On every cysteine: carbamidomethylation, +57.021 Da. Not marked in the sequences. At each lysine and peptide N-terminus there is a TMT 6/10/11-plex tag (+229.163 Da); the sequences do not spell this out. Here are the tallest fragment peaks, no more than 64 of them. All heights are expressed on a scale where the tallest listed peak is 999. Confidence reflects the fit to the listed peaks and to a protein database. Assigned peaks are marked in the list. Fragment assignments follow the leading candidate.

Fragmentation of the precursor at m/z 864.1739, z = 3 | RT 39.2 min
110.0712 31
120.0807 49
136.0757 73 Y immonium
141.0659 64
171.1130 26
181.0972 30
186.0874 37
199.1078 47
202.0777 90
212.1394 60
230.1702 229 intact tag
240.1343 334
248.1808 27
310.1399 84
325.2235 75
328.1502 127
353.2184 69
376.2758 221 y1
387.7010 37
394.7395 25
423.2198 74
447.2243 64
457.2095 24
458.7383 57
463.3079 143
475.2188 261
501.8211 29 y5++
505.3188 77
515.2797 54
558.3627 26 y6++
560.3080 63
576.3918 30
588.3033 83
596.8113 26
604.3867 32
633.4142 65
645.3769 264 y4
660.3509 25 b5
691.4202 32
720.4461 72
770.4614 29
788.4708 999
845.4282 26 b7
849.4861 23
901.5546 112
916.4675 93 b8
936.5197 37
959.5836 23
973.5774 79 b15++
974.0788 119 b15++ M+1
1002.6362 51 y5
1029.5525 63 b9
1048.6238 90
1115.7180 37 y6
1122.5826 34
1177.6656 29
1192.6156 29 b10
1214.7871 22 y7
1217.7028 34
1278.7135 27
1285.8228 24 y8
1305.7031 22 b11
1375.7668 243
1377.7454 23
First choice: SGSQANAAIYLAVLKPGDK
Reliability: 99%
Next best: none close
Theoretical neutral mass: 2589.5099 Da
Mass error: -3.9 ppm
Bond coverage: 11 of 18
Precursor neutral mass: 2589.500 Da
Residues whose order the peaks leave open: S1-A5, N6-A7, P16-D18

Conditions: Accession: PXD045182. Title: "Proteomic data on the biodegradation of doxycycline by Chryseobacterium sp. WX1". Sample source (organism): Chryseobacterium sp. P567. Recorded for this sample: strain: WX1; material: cells; time: 24 h; medium: doxycycline degradation medium. Cleaved with trypsin. Instrument and fragmentation method: Orbitrap Exploris 480, HCD.